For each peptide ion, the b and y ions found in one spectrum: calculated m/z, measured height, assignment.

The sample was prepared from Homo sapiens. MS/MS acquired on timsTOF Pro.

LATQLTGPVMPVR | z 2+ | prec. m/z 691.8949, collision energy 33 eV
286.176 48 b3
371.240 65 y3
414.235 41 b4
502.281 70 y4
527.319 12 b5
628.366 21 b6
685.388 10 b7
698.402 54 y6
755.423 74 y7
856.471 100 y8
881.509 46 b9
969.555 87 y9
1012.550 9 b10
1097.614 9 y10
1198.661 16 y11
1269.698 29 y12

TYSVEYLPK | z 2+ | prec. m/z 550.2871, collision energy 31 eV
244.166 74 y2
265.118 69 b2
352.150 72 b3
520.313 100 y4
649.356 83 y5
748.424 98 y6
835.456 68 y7
998.519 51 y8

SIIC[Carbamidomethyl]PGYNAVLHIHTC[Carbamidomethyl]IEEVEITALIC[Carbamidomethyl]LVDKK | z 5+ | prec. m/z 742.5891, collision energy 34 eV
201.123 9 b2
275.208 42 y2
314.207 42 b3
390.235 80 y3
438.255 37 y7²⁺
474.238 84 b4
489.303 37 y4
530.315 49 y9²⁺
580.839 55 y10²⁺
602.387 9 y5
628.312 9 b6
637.381 45 y11²⁺
701.902 57 y12²⁺
762.418 60 y6
875.502 40 y7
988.586 77 y8
1059.623 42 y9
1104.532 54 b19²⁺
1136.090 37 y19²⁺
1160.671 45 y10
1192.632 100 y20²⁺
1218.588 39 b21²⁺
1261.161 37 y21²⁺
1273.755 19 y11
1402.797 10 y12
1459.778 20 y25²⁺

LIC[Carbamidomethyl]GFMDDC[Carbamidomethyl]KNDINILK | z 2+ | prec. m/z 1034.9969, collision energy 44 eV
387.206 81 b3
591.296 100 b5
600.408 85 y5
837.363 17 b7
952.390 44 b8
1232.630 85 y10
1347.657 92 y11
1478.698 62 y12

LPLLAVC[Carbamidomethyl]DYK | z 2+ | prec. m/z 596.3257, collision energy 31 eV
310.176 67 y2
324.228 88 b3
425.203 76 y3
437.312 91 b4
508.349 50 b5
585.234 50 y4
607.418 56 b6
684.302 43 y5
755.339 67 y6
868.423 100 y7
882.475 10 b8
981.507 39 y8
1078.560 30 y9

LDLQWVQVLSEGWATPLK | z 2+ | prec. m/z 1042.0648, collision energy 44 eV
357.250 87 y3
458.297 35 y4
470.261 68 b4
529.334 75 y5
656.340 57 b5
715.414 62 y6
755.409 83 b6
772.435 41 y7
883.467 100 b7
901.478 33 y8
982.536 19 b8
988.510 60 y9
1095.620 54 b9
1101.594 63 y10
1182.652 14 b10
1200.662 16 y11
1311.694 17 b11
1328.721 30 y12
1427.789 81 y13
1554.795 14 b13
1613.869 29 y14
1625.832 40 b14

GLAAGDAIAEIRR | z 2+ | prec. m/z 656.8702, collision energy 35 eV
313.187 38 b4
444.304 40 y3
485.235 41 b6
556.273 54 b7
644.384 55 y5
669.357 100 b8
757.468 68 y6
1000.553 9 y9
1071.591 23 y10
1138.621 25 b12
1142.628 33 y11

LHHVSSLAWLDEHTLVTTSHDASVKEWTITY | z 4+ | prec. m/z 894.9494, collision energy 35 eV
251.150 59 b2
283.129 77 y2
388.209 100 b3
487.278 81 b4
630.330 51 b11²⁺
683.340 49 y5
845.463 28 b8
869.918 28 y15²⁺
919.981 29 b16²⁺
940.477 49 y7
970.505 29 b17²⁺
1026.518 28 y18²⁺
1031.542 60 b9
1064.545 57 b19²⁺
1095.047 57 y19²⁺
1217.082 37 y21²⁺
1259.653 56 b11
1312.642 12 y11
1388.696 13 b12
1402.182 32 y24²⁺

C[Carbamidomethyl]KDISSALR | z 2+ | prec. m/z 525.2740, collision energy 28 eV
289.133 39 b2
359.240 15 y3
404.160 33 b3
446.272 30 y4
517.244 33 b4
533.304 64 y5
604.276 41 b5
646.388 90 y6
761.415 100 y7
875.429 7 b8
889.510 29 y8

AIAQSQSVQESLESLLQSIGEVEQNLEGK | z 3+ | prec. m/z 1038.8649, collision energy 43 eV
333.177 100 y3
384.224 33 b4
446.261 35 y4
471.256 51 b5
560.304 32 y5
599.315 51 b6
651.830 88 y12²⁺
686.347 28 b7
688.362 76 y6
772.402 62 y14²⁺
785.415 68 b8
817.405 95 y7
913.474 34 b9
916.473 37 y8
993.523 13 y18²⁺
1042.516 45 b10
1045.516 76 y9
1102.537 30 y10
1129.548 24 b11
1215.622 23 y11
1242.632 26 b12
1302.654 11 y12
1366.185 56 y25²⁺
1371.675 85 b13
1430.712 72 y13
1458.707 11 b14
1543.796 24 y14
1571.791 66 b15
1684.875 29 b16